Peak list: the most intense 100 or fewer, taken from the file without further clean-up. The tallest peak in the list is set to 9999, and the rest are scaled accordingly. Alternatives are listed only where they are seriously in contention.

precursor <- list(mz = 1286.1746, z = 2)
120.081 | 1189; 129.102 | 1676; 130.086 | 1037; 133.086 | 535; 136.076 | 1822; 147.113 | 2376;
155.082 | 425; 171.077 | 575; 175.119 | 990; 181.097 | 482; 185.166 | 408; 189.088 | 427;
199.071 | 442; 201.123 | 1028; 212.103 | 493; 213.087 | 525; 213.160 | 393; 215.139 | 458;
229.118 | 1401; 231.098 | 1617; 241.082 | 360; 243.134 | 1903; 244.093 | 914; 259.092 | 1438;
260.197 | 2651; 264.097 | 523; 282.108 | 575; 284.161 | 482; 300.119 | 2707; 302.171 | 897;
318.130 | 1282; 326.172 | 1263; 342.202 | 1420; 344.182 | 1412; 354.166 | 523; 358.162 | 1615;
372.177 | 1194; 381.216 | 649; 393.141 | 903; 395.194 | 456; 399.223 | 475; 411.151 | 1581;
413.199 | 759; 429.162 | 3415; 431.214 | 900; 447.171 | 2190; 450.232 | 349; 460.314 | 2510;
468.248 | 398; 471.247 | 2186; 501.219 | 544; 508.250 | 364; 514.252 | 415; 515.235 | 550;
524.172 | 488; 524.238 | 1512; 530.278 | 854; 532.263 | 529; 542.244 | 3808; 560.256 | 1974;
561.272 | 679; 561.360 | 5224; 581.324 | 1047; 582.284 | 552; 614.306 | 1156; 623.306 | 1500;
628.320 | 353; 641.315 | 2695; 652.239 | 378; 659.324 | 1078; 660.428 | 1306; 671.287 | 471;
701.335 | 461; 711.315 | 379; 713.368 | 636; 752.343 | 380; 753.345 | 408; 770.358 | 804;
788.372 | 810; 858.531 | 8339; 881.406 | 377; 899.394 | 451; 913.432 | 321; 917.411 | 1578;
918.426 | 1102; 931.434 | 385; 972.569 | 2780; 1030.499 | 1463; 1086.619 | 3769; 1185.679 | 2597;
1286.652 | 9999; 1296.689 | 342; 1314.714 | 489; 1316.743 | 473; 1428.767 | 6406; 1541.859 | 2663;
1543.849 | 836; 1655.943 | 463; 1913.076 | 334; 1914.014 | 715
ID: ESTELVEELINEVNNPTVTSILK 0.99
Modifications: none
Formula: C111H187N27O42
Calculated monoisotopic mass: 2570.3327 Da
Error: +0.8 ppm
Matched intensity: 70%
Cleavages seen: 18 of 22
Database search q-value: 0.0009
Precursor neutral mass: 2570.335 Da
Fragment assignments:
- y1-H2O, 129.102
- y1-NH3, 130.086
- y1, 147.113
- int. LV-CO, 185.166
- a2, 189.088
- b2-H2O, 199.071
- int. TV, 201.123
- int. NP, 212.103
- int. TE-H2O, 213.087
- int. LV, 213.160
- int. EL-CO, 215.139
- int. VE, 229.118
- int. TE, 231.098
- int. EE-H2O, 241.082
- int. EL, 243.134
- int. NE, 244.093
- int. EE, 259.092
- y2, 260.197
- int. TVT-H2O, 284.161
- b3-H2O, 300.119
- int. TVT, 302.171
- b3, 318.130
- int. TEL-H2O, 326.172
- int. ELV, 342.202
- int. TEL, 344.182
- int. EEL-H2O, 354.166
- int. VEE, 358.162
- int. EEL, 372.177
- int. PTVT, 399.223
- b4-H2O, 429.162
- int. STEL, 431.214
- b4, 447.171
- y4, 460.314
- int. ELVE, 471.247
- a5, 532.263
- b5-H2O, 542.244
- b5, 560.256
- y5, 561.360
- b6-H2O, 641.315
- b6, 659.324
- y6, 660.428
- b7-H2O, 770.358
- b7, 788.372
- y8, 858.531
- b8-H2O, 899.394
- b8, 917.411
- y9, 972.569
- b9, 1030.499
- y10, 1086.619
- y11, 1185.679
- y12, 1314.714
- y13, 1428.767
- y14, 1541.859

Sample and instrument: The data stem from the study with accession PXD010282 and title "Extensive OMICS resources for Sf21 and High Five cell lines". The study's record names Spodoptera frugiperda and Trichoplusia ni. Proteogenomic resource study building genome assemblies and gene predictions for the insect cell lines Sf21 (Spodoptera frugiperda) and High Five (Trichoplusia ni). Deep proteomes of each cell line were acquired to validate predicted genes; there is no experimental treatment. Proteins were subjected to digestion with trypsin. Where isotope peaks gave a fragment's charge, it was converted to its singly charged m/z.